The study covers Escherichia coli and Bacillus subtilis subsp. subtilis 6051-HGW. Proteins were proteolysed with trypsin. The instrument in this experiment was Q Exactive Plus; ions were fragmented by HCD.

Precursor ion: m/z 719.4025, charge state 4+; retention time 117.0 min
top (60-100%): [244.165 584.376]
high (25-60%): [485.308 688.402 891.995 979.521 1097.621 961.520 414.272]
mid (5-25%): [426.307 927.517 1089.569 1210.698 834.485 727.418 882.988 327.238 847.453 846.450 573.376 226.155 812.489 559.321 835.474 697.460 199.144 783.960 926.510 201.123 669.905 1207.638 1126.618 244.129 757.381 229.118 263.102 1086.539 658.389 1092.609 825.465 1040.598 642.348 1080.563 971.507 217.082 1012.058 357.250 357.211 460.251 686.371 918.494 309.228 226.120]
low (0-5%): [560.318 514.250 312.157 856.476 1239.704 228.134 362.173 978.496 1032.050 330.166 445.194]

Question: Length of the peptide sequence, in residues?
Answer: 27 residues long.

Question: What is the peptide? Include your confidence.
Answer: {"KVVVFDFGSLDTLDKLGLDDIVAGLPK": "secure, 99%"}

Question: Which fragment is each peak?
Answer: 199.144 = VV internal, 201.123 = SL internal, 217.082 = DT internal, 226.155 = y2-H2O, 228.134 = VAG internal, 229.118 = LD internal, 244.129 = DK internal, 244.165 = y2, 263.102 = FD internal, 309.228 = b3-H2O, 312.157 = LDT-H2O internal, 327.238 = b3, 330.166 = LDT internal, 357.211 = LDK internal, 357.250 = y3, 362.173 = VFD internal, 414.272 = y4, 426.307 = b4, 445.194 = DTLD internal, 485.308 = y5, 573.376 = b5, 584.376 = y6, 669.905 = y13++, 688.402 = b6, 697.460 = y7, 727.418 = y14++, 783.960 = y15++, 812.489 = y8, 834.485 = y16++, 835.474 = b7, 882.988 = y17-H2O++, 891.995 = y17++, 927.517 = y9, 961.520 = b9-H2O, 979.521 = b9, 1012.058 = y20-NH3++, 1032.050 = b19++, 1040.598 = y10, 1080.563 = b20-H2O++, 1089.569 = b20++, 1092.609 = b10, 1097.621 = y11, 1207.638 = b11, 1210.698 = y12

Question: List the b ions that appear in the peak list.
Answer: b3, b4, b5, b6, b7, b9, b10, b11, b19 and b20.

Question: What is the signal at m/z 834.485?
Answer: The signal at m/z 834.485 is annotated y16++: the last 16 residues (TLDKLGLDDIVAGLPK), charge 2+.

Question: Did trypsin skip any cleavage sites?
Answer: 2, on the C-terminal side of K1 and K15.